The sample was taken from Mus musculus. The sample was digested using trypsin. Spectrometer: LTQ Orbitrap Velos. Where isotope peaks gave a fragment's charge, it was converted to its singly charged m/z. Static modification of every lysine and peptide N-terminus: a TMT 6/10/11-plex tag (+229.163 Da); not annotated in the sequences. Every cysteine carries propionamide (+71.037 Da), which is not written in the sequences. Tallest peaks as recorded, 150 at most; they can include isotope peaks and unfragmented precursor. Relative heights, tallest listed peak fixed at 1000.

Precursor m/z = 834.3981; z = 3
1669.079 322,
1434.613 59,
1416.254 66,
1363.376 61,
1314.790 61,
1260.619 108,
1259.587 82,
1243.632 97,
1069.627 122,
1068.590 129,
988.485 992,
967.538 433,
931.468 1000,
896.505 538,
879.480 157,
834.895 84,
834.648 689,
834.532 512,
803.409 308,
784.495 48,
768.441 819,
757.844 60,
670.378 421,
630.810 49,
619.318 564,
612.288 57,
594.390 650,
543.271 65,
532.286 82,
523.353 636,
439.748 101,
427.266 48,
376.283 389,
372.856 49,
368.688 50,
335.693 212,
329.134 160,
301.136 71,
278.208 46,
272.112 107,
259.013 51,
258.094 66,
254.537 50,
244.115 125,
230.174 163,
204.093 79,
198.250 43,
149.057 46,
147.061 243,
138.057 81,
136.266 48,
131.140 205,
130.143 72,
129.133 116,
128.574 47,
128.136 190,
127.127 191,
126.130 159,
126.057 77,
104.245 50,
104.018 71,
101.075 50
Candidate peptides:
#1 QCSPSQGPCCTAQCAFK, 99%
Mods: only the fixed ones
Molecular formula: C98[13C]8H171N27[15N]2O32S4
Mass error: -0.5 ppm
Matched intensity: 65%
Backbone bonds with an ion: 13 of 16
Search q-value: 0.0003
Organism: Mus musculus
Neutral mass: 2500.172 Da
Residues whose order the peaks leave open: Q1-C2, P4-S5, P8-C9
Ion assignments:
mz,ion
931.468,b6
988.485,b7
768.441,y4
594.390,y3
523.353,y2
619.318,b3
896.505,y5
967.538,y6
376.283,y1
803.409,b5
131.140,tag reporter
127.127,tag reporter
128.136,tag reporter
230.174,cleaved tag
329.134,int(GPC)
126.130,tag reporter
879.480,y5-NH3
1068.590,y7
244.115,int(PC-CO)
129.133,tag reporter
272.112,int(PC)
1259.587,b9
532.286,b2
130.143,tag reporter